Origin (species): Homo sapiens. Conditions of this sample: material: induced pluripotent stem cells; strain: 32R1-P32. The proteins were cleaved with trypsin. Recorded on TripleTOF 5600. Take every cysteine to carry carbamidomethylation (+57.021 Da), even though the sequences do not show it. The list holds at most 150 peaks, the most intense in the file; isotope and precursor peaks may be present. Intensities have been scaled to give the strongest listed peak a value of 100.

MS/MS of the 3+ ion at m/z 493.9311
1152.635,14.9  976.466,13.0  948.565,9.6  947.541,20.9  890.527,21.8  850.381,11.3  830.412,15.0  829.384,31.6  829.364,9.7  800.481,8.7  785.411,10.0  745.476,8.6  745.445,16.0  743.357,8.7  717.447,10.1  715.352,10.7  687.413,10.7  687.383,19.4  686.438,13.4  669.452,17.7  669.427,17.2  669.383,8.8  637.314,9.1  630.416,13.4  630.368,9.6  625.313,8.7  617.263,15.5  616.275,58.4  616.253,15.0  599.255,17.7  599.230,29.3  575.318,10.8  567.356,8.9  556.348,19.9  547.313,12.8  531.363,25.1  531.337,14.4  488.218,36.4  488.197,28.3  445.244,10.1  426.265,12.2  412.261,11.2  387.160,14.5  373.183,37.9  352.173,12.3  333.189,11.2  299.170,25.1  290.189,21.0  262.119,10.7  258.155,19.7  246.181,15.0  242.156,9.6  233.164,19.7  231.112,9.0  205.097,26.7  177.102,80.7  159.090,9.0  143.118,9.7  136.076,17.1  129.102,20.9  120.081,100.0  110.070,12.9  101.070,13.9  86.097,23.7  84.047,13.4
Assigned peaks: 246.181 y2 +VK | 630.416 y6 | 745.445 y7 +D | 299.170 b3 +LQG | 412.261 b4 +L | 575.318 b5 +Y | 850.381 b7 +CD | 129.102 y1-H2O | 86.097 L/I immonium | 101.070 Q immonium | 136.076 Y immonium
Likeliest peptide: LQGLYCDVSVVVK
Confidence: very likely, 90%
Alternative assignments: none in contention
Modified residues: only the fixed ones; Molecular formula: C66H110N16O20S; Calculated monoisotopic mass: 1478.7803 Da; Error: -6.0 ppm; Explained intensity: 15%; From protein: Nucleus accumbens-associated protein 1 (NACC1, Q96RE7); Residues: 25-37; Measured neutral mass: 1478.771 Da; Residues whose order the peaks leave open: L1-G3, V8-V11, V12-K13